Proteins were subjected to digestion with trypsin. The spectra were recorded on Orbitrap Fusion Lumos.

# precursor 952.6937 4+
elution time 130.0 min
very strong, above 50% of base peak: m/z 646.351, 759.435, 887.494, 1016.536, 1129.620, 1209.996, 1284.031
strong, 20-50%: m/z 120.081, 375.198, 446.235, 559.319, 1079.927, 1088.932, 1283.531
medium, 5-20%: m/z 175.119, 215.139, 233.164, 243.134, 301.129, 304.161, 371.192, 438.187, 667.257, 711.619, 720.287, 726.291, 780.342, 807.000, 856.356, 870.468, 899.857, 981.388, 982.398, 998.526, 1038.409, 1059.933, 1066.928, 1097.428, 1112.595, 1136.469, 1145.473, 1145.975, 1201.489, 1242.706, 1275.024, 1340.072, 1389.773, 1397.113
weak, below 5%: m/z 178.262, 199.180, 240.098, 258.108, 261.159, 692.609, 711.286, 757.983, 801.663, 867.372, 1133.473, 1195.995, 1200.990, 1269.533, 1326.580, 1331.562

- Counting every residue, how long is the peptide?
  Peptide length = 32 residues.

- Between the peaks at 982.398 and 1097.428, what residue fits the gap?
  The difference is 115.030, which corresponds to aspartate (D), residue mass 115.027.

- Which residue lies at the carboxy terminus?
  That is arginine (R).

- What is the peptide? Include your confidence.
  YHHNDISN[+0.9840]DSQSHFDYNTLEFIIEQLSIAAER (prob. 0.98)

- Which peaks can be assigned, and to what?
  646.351 [y6], 1016.536 [y9], 1129.620 [y10], 1209.996 [b20^2+], 887.494 [y8], 1284.031 [b21^2+ isotope], 759.435 [y7], 446.235 [y4], 120.081 [imm(F)], 1283.531 [b21^2+], 1088.932 [b18^2+], 559.319 [y5], 1079.927 [b18-H2O^2+], 375.198 [y3], 1038.409 [b17^2+], 1145.975 [b19^2+ isotope], 301.129 [b2], 982.398 [b8], 175.119 [y1], 243.134 [LE internal], 1340.072 [b22^2+], 807.000 [b20^3+], 1145.473 [b19^2+], 726.291 [b18^3+], 1242.706 [y11], 1201.489 [b20-NH3^2+], 1136.469 [b19-H2O^2+], 981.388 [b16^2+], 998.526 [y9-H2O], 899.857 [b15^2+], 870.468 [y8-NH3], 780.342 [b6], 304.161 [y2], 1097.428 [b9], 371.192 [IEQ internal], 1275.024 [b21-NH3^2+], 438.187 [b3], 1389.773 [y12], 1112.595 [y10-NH3], 667.257 [b5], 215.139 [TL internal], 233.164 [FI-CO internal], 867.372 [b7], 240.098 [EQ-H2O internal], 1200.990 [b20-H2O^2+], 258.108 [EQ internal], 1331.562 [b22-NH3^2+], 261.159 [FI internal], 692.609 [b17^3+]

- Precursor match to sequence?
  The m/z calculates to 952.6935, so the error is +0.2 ppm.

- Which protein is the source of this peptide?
  Condensin complex subunit 3 (YCG1, Q06680), residues 400 to 431.

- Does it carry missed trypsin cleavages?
  Missed cleavages: none.